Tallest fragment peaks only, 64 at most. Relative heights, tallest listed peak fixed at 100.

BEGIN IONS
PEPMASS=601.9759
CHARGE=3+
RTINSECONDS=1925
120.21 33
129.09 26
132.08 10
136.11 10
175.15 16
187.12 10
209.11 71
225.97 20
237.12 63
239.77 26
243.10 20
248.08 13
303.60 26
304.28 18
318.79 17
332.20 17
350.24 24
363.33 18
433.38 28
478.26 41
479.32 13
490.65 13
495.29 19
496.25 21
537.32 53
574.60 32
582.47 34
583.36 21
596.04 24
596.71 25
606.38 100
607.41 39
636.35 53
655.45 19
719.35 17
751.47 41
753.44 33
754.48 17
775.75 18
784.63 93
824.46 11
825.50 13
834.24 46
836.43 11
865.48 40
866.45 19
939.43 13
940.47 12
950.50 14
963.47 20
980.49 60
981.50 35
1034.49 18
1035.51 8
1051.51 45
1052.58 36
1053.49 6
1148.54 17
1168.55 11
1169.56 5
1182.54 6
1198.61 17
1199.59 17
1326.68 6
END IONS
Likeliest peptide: HVLQQFADNDVSRFK (0.99)
Modifications: none
Matched intensity: 75%
Cleavages seen: 11 of 14
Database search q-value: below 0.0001
Source protein: Peroxisomal multifunctional enzyme type 2 (Hsd17b4, P51660)
Neutral mass: 1802.906 Da
Order not shown by the fragments: S12-K15
Fragment ions:
* 120.21 = F immonium
* 129.09 = y1-H2O
* 209.11 = a2
* 237.12 = b2
* 239.77 = b4^2+
* 303.60 = b5^2+
* 318.79 = y5^2+
* 332.20 = b3-H2O
* 350.24 = b3
* 433.38 = y7^2+
* 478.26 = b4
* 479.32 = b4 isotope
* 490.65 = y8^2+
* 537.32 = y4
* 596.04 = precursor-H2O^3+
* 606.38 = b5
* 607.41 = b5 isotope
* 636.35 = y5
* 751.47 = y6
* 753.44 = b6
* 754.48 = b6 isotope
* 784.63 = y13^2+
* 824.46 = b7
* 834.24 = y14^2+
* 865.48 = y7
* 866.45 = y7 isotope
* 939.43 = b8
* 963.47 = y8-NH3
* 980.49 = y8
* 981.50 = y8 isotope
* 1034.49 = y9-NH3
* 1051.51 = y9
* 1052.58 = y9 isotope
* 1053.49 = b9
* 1168.55 = b10
* 1169.56 = b10 isotope
* 1198.61 = y10
* 1199.59 = y10 isotope
* 1326.68 = y11

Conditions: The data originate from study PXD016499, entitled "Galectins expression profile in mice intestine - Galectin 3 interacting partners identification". The origin of the sample is Mus musculus. enzyme=trypsin. Frag. method: HCD. Expect fragment mass errors of up to 0.5 m/z.